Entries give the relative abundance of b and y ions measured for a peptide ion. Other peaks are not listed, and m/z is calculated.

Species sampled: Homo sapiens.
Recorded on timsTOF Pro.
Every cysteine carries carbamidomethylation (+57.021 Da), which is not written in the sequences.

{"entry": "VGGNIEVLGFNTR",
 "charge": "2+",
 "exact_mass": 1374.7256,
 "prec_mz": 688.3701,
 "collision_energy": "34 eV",
 "m_z": [328.162, 390.210, 441.246, 537.278, 570.288, 594.299, 669.357, 707.383, 782.441, 806.452, 935.495, 1048.579, 1201.621, 1276.664],
 "height": [61.77, 70.70, 41.41, 43.95, 29.30, 80.91, 28.03, 100.00, 39.50, 68.16, 35.03, 29.93, 30.57, 28.66],
 "ann": ["b4", "y3", "b5", "y4", "b6", "y5", "b7", "y6", "b8", "y7", "y8", "y9", "b12", "y12"]}

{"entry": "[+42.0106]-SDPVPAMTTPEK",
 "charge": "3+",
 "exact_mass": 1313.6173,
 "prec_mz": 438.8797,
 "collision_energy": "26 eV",
 "m_z": [389.194, 441.198, 538.251, 706.344, 777.381, 874.434],
 "height": [89.40, 100.00, 88.48, 8.65, 73.10, 98.10],
 "ann": ["y7++", "b4", "b5", "y6", "y7", "y8"]}

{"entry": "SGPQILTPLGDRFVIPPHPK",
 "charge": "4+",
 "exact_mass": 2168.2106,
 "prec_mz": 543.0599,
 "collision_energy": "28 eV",
 "m_z": [244.166, 575.330, 631.854, 697.388, 736.922],
 "height": [78.96, 82.91, 94.73, 11.84, 100.00],
 "ann": ["y2", "y5", "y11++", "b7", "y13++"]}

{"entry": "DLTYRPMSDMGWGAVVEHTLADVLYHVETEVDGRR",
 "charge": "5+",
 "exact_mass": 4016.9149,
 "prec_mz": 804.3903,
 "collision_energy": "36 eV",
 "m_z": [540.245, 649.330, 680.834, 727.316, 755.826, 786.910, 877.424, 936.484, 987.008, 1055.537, 1079.483, 1120.059],
 "height": [85.21, 22.96, 47.41, 56.30, 56.30, 94.09, 39.26, 77.78, 61.47, 57.03, 60.74, 100.00],
 "ann": ["b9++", "b5", "y11++", "b12++", "b13++", "y13++", "b7", "y16++", "y17++", "y18++", "b9", "y19++"]}

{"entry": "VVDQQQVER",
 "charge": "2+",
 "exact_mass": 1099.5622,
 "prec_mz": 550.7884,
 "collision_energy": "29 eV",
 "m_z": [314.171, 403.230, 442.230, 531.289, 659.347, 787.406, 902.433, 1001.501],
 "height": [54.39, 100.00, 51.76, 54.39, 99.12, 50.00, 85.11, 58.79],
 "ann": ["b3", "y3", "b4", "y4", "y5", "y6", "y7", "y8"]}